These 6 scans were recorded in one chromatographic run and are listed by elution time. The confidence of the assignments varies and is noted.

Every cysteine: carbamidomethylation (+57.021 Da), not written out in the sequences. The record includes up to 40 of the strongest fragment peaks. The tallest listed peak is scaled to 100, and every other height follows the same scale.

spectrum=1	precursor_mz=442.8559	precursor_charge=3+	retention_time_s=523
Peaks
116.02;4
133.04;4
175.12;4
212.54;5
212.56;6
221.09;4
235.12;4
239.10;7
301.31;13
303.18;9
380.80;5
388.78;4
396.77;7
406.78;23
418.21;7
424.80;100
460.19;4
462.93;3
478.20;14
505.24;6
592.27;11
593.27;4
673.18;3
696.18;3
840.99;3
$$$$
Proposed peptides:
  HPQDPCSSDAGR - 0.99
Fragment annotation: b4+ = 478.20, y6+ = 592.27, y3+ = 303.18, y4+ = 418.21, y5+ = 505.24, b2+ = 235.12, imm. C(cam) = 133.04, y1+ = 175.12, b4-H2O+ = 460.19

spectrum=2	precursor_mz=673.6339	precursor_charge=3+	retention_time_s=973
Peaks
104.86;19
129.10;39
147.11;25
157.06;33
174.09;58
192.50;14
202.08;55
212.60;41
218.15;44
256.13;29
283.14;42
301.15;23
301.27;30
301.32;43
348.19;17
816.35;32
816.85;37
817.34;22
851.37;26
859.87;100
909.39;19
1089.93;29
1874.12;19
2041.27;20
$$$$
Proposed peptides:
  NSVSSCDQEHQSALEEAK - 0.90
Fragment annotation: y15++ = 859.87, a2+ = 174.09, b2+ = 202.08, y2+ = 218.15, b3-H2O+ = 283.14, y1-H2O+ = 129.10, y14++ iso1 = 816.85, y14++ = 816.35, y15-NH3++ = 851.37, y1+ = 147.11, b3+ = 301.15, y16++ = 909.39

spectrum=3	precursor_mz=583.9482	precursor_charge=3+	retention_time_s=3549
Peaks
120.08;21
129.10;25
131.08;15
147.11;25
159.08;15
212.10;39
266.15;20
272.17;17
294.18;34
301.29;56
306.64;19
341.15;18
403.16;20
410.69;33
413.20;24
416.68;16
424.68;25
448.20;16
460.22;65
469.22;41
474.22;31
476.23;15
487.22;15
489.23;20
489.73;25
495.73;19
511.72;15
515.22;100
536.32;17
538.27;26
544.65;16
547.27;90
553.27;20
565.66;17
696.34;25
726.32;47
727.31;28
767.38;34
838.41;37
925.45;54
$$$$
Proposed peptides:
  DRDQPNVSAACLEFK - 0.99
Fragment annotation: b4+ = 515.22, y8+ = 925.45, b6+ = 726.32, y7+ = 838.41, y2+ = 294.18, y6+ = 767.38, y5+ = 696.34, y1+ = 147.11, y1-H2O+ = 129.10, b7++ = 413.20, imm. F = 120.08, internal-CLE = 403.16, b5++ = 306.64, y4+ = 536.32, b8-NH3++ = 448.20, a4+ = 487.22

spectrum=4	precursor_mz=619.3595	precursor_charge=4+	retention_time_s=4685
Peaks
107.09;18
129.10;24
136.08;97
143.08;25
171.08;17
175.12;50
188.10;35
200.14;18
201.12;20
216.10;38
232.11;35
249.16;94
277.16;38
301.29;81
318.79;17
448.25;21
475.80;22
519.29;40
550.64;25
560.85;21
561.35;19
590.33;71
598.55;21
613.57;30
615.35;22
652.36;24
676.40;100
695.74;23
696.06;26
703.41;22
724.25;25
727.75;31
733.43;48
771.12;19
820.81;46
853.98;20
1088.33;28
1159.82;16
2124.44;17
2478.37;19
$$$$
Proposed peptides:
  YLLLQHNQLGSSGLPAGALRPLR - 0.90
Fragment annotation: y14++ = 676.40, imm. Y = 136.08, a2+ = 249.16, y1+ = 175.12, y21+++ = 733.43, b2+ = 277.16, y20+++ = 695.74, y9++ = 475.80, y18+++ = 615.35, y11++ = 560.85, y17++ = 853.98, y22+++ = 771.12

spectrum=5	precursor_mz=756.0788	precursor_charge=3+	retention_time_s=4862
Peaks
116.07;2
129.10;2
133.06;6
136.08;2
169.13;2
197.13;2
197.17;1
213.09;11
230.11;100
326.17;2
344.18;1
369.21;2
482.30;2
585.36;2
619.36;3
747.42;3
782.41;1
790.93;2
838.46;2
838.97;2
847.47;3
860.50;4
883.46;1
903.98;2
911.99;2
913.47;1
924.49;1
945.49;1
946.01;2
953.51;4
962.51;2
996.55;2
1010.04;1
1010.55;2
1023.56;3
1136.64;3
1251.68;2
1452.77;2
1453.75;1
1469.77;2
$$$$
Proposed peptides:
  QTFITWTQKNRLVQAFER - 0.55
Fragment annotation: b2+ = 230.11, b2-NH3+ = 213.09, y16-NH3++ = 1010.55, y13++ = 838.46, y16-H2O++ = 1010.04

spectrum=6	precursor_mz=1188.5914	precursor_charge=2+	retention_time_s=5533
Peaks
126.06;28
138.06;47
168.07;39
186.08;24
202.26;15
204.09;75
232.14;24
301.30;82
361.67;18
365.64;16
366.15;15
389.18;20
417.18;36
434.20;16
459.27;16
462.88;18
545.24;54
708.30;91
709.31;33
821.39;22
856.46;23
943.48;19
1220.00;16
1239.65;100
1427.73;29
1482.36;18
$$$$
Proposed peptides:
  [-17.0265]-QSAFQYLQSTPAQSPAAGTVQGR - 0.90
Fragment annotation: y13+ = 1239.65, b6+ = 708.30, b5+ = 545.24, b4+ = 417.18, y15+ = 1427.73, y2+ = 232.14, y9+ = 856.46, b7+ = 821.39, a4+ = 389.18, internal-SAFQ = 434.20, y4+ = 459.27

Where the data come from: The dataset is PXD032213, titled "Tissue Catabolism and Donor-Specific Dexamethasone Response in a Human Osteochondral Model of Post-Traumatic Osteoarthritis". The sample under study is from Homo sapiens. Sample details: material: articular cartilage; clinical group: normal (Collins grade 0-1); treatment: no treatment; time: 21 days culture; medium: low-glucose phenol red-free DMEM. Proteolytic enzyme: trypsin. The spectra come from Q Exactive HF-X, and fragmentation was by HCD.